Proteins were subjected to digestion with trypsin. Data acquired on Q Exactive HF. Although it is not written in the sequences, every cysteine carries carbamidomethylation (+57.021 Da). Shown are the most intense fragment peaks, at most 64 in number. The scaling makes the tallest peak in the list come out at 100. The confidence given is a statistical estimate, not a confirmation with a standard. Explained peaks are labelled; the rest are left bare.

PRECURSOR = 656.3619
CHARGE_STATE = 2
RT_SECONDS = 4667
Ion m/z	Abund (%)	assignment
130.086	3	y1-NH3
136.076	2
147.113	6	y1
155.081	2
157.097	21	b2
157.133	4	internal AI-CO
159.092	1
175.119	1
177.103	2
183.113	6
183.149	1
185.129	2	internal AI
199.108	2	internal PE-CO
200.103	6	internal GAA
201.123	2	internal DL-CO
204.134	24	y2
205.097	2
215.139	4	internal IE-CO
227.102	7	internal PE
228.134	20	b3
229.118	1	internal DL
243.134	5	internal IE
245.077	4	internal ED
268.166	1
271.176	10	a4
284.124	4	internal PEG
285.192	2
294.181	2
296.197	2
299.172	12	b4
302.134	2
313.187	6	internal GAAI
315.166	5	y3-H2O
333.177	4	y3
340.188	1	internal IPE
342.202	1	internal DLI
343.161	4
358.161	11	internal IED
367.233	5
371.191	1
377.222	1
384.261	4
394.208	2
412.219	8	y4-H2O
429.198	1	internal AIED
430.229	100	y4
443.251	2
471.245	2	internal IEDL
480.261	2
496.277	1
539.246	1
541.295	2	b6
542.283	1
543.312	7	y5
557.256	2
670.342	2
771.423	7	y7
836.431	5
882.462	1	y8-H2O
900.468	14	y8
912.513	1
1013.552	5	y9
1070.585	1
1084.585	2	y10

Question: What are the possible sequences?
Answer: VGAAIEDLIPEGK, firm

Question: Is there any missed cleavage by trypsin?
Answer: None present.

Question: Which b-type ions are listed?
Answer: b2, b3, b4 and b6.

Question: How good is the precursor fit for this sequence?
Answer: The calculated m/z equals 656.3614; accordingly, the error equals +0.8 ppm.

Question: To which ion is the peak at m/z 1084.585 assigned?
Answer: The peak at m/z 1084.585 is the ion y10, which here means the last 10 residues (AIEDLIPEGK), charge 1+.